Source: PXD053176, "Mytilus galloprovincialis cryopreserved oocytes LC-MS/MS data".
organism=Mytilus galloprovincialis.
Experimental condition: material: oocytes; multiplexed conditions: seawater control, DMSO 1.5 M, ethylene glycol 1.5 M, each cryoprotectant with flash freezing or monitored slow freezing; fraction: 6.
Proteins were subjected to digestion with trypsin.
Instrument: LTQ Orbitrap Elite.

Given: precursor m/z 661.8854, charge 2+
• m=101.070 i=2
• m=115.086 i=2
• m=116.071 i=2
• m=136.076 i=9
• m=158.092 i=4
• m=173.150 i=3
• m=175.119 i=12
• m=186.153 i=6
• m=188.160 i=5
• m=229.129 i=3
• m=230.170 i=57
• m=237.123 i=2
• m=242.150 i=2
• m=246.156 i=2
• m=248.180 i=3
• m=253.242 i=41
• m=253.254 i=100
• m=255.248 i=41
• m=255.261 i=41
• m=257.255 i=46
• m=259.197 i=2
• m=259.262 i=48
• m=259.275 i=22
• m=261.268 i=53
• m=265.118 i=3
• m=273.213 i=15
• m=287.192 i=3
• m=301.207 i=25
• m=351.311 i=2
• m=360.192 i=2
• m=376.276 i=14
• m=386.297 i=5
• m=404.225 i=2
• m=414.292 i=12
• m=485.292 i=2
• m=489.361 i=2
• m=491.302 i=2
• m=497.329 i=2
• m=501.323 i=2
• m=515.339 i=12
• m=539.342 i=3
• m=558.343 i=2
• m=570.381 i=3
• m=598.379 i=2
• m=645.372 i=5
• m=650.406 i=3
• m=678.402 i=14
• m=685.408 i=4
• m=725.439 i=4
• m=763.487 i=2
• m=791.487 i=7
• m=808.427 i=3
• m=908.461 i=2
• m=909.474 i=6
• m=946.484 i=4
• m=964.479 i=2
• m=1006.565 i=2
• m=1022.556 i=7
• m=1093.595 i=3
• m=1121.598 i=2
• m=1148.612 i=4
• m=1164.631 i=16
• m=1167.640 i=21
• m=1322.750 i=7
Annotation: {"y1": 175.119, "y2": 246.156, "y4": 404.225, "y6": 645.372, "y7": 808.427, "y8": 909.474, "y9": 1022.556, "b1": 301.207, "b2": 414.292, "b3": 515.339, "b4": 678.402, "b5": 791.487, "y1-NH3": 158.092, "y2-NH3": 229.129, "b3-H2O": 497.329, "a1": 273.213, "a2": 386.297, "a4": 650.406, "a5": 763.487, "Imm-Q": 101.070, "Imm-Y": 136.076, "whole tag": 230.170}
Suggested sequence: (+229.16)-AITYLQSAAR
Est. probability: 99%
Elemental formula: C56[13C]4H100N15[15N]O17; Theoretical neutral mass: 1321.7557 Da; Precursor error: +0.4 ppm; Backbone bonds with an ion: 8 of 9; Protein: Replication factor C subunit 2/4 (MGAL_10B055416, A0A8B6HC61); Residues whose order the peaks leave open: S7-A8
Likely interfering peptide: (+229.16)-GPTLSVYK(+229.16) (2+), giving y1 376.276, b3 485.292, y2 539.342, b4 598.379, b5 685.408, y4 725.439